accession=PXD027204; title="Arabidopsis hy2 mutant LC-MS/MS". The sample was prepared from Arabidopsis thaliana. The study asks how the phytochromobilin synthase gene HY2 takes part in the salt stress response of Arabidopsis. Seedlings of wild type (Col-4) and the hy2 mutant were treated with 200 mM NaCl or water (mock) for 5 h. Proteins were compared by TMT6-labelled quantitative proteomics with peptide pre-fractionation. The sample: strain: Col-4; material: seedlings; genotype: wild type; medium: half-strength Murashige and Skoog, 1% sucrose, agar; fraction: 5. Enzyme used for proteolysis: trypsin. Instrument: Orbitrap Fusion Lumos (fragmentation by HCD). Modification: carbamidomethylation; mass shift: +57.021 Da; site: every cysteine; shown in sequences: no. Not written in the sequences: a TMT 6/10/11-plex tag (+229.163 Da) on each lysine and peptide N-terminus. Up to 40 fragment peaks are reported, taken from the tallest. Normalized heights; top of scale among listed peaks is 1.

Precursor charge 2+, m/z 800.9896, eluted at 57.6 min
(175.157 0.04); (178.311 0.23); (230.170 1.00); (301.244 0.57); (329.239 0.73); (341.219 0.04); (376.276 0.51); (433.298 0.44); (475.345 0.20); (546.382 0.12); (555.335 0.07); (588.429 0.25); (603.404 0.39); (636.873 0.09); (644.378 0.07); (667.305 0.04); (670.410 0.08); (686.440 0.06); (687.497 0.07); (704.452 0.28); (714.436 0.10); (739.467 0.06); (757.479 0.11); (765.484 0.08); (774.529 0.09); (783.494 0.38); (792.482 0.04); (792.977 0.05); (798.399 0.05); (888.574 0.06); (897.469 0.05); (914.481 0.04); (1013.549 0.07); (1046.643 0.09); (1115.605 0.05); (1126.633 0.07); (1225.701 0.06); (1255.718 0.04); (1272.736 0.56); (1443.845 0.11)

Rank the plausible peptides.
VPEGTNSVLVK (confident, 99%)

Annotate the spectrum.
| m/z | ion |
|---|---|
| 376.276 | y1 |
| 475.345 | y2 |
| 588.429 | y3 |
| 687.497 | y4 |
| 774.529 | y5 |
| 888.574 | y6 |
| 1046.643 | y8 |
| 1272.736 | y10 |
| 636.873 | y10(2+) |
| 329.239 | b1 |
| 555.335 | b3 |
| 914.481 | b7 |
| 1013.549 | b8 |
| 1126.633 | b9 |
| 1225.701 | b10 |
| 1255.718 | y10-NH3 |
| 301.244 | a1 |
| 792.482 | parent-NH3(2+) |
| 230.170 | intact tag |
| 792.977 | parent-NH3(2+)+i |

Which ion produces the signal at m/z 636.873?
Peak at m/z 636.873, assigned y10(2+): the last 10 residues (PEGTNSVLVK), charge 2+.

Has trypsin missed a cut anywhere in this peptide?
Zero.

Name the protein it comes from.
NADPH-dependent oxidoreductase 2-alkenal reductase (AER, Q39172), residues 34 to 44 (shared; other genes: 4).

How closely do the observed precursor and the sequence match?
Theory gives m/z 800.9874; the error is then +2.8 ppm.